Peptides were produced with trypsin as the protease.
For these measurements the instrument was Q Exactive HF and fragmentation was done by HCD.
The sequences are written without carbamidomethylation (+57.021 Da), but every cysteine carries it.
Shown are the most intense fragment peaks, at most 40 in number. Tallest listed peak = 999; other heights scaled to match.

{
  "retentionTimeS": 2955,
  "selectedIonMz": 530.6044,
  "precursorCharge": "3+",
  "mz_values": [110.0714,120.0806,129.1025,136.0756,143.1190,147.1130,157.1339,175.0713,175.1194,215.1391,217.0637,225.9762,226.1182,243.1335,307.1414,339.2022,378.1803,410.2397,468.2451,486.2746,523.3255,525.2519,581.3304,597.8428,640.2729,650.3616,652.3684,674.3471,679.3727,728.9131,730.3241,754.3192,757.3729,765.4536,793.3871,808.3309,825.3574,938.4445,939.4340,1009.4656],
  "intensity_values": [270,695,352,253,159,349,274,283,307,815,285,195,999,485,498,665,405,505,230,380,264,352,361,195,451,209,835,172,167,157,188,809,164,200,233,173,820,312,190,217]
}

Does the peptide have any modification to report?
No, none.

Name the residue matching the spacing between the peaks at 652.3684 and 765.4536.
Measured gap 113.0852 versus residue mass 113.0841: a match to leucine or isoleucine (L/I).

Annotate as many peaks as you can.
y1 = 147.1130, y2 = 307.1414, y3 = 378.1803, y4 = 525.2519, y5 = 640.2729, y6 = 754.3192, y7 = 825.3574, y8 = 938.4445, y9 = 1009.4656, y12^2 = 674.3471, b2 = 243.1335, b4 = 468.2451, b5 = 581.3304, b6 = 652.3684, b7 = 765.4536, y1-H2O = 129.1025, y7-NH3 = 808.3309, a2 = 215.1391, internal PQ = 226.1182, internal PQI = 339.2022, internal PQIA = 410.2397, internal PQIAI = 523.3255, F immonium = 120.0806

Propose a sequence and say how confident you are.
* LEPQIAIANDFACK (0.99)

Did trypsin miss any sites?
It has none.

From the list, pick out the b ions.
b2, b4, b5, b6 and b7.

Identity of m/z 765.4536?
Assignment for m/z 765.4536: b7, i.e. the first 7 residues (LEPQIAI), charge 1+.

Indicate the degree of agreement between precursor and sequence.
The error is -0.4 ppm relative to the theoretical m/z of 530.6046.